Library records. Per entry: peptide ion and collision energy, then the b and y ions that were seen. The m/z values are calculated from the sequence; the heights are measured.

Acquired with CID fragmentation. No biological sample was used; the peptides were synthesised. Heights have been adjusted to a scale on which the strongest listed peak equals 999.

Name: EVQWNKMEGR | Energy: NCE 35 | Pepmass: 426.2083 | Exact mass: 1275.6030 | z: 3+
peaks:
(175.119, 11) y1
(181.095, 12) y3^2
(229.118, 24) b2
(232.140, 91) y2
(246.615, 30) y4^2
(310.663, 275) y5^2
(357.177, 22) b3
(361.183, 352) y3
(367.684, 567) y6^2
(393.201, 19) b6^2
(458.721, 8) b7^2
(460.724, 999) y7^2
(492.223, 173) y4
(523.242, 18) b8^2
(524.753, 440) y8^2
(543.256, 9) b4
(574.287, 51) y9^2
(620.318, 4) y5
(657.299, 2) b5
(734.361, 2) y6

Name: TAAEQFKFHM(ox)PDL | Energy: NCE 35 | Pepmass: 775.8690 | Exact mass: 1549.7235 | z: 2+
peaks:
(244.129, 35) b3
(247.129, 27) y2
(344.182, 592) y3
(373.172, 68) b4
(388.176, 8) y6^2
(452.223, 6) y7^2
(462.235, 8) b8^2
(491.217, 242) y4
(501.230, 69) b5
(525.758, 9) y8^2
(530.764, 110) b9^2
(589.787, 45) y9^2
(604.282, 643) b10^2
(628.276, 184) y5
(648.299, 113) b6
(652.808, 46) b11^2
(654.308, 156) y10^2
(689.827, 390) y11^2
(710.322, 624) b12^2
(725.345, 91) y12^2
(775.344, 3) y6
(903.439, 229) y7
(923.462, 203) b8
(1050.508, 232) y8
(1060.521, 457) b9
(1178.566, 98) y9
(1207.556, 999) b10
(1304.609, 2) b11
(1307.609, 44) y10
(1378.646, 27) y11
(1419.636, 1) b12

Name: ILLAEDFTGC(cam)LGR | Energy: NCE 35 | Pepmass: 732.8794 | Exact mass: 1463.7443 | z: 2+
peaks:
(227.175, 147) b2
(232.140, 136) y2
(332.166, 1) y6^2
(340.259, 151) b3
(345.224, 157) y3
(411.297, 134) b4
(463.213, 7) y8^2
(505.255, 282) y4
(527.735, 60) y9^2
(540.339, 162) b5
(562.277, 999) y5
(563.253, 167) y10^2
(619.795, 896) y11^2
(655.366, 255) b6
(663.324, 697) y6
(676.337, 172) y12^2
(802.435, 290) b7
(810.393, 490) y7
(903.482, 306) b8
(925.420, 952) y8
(960.504, 131) b9
(1054.462, 970) y9
(1120.534, 164) b10
(1125.499, 833) y10
(1233.618, 302) b11
(1238.583, 662) y11
(1290.640, 131) b12
(1351.667, 12) y12

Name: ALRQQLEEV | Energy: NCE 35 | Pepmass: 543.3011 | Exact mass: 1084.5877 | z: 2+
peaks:
(185.128, 12) b2
(235.148, 1) b4^2
(247.129, 78) y2
(299.177, 4) b5^2
(341.230, 83) b3
(355.719, 15) b6^2
(376.171, 62) y3
(420.240, 101) b7^2
(469.288, 43) b4
(484.762, 999) b8^2
(489.255, 60) y4
(597.347, 124) b5
(617.314, 12) y5
(710.431, 283) b6
(745.373, 34) y6
(839.473, 443) b7
(901.474, 39) y7
(968.516, 68) b8
(1014.558, 1) y8

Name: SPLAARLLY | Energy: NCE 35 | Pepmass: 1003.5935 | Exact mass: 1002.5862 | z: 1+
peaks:
(298.176, 66) b3
(369.213, 131) b4
(408.249, 7) y3
(440.250, 167) b5
(564.350, 91) y4
(596.352, 902) b6
(635.388, 110) y5
(706.425, 197) y6
(709.436, 392) b7
(819.509, 210) y7
(822.520, 999) b8
(916.561, 115) y8

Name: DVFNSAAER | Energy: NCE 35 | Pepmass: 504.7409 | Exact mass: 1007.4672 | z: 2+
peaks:
(175.119, 28) y1
(215.103, 271) b2
(223.622, 1) y4^2
(267.138, 1) y5^2
(304.162, 60) y2
(362.171, 119) b3
(375.199, 156) y3
(397.693, 419) y7^2
(446.236, 150) y4
(447.227, 38) y8^2
(476.214, 100) b4
(533.268, 220) y5
(563.246, 103) b5
(634.283, 73) b6
(647.311, 358) y6
(705.320, 34) b7
(794.379, 999) y7
(834.363, 40) b8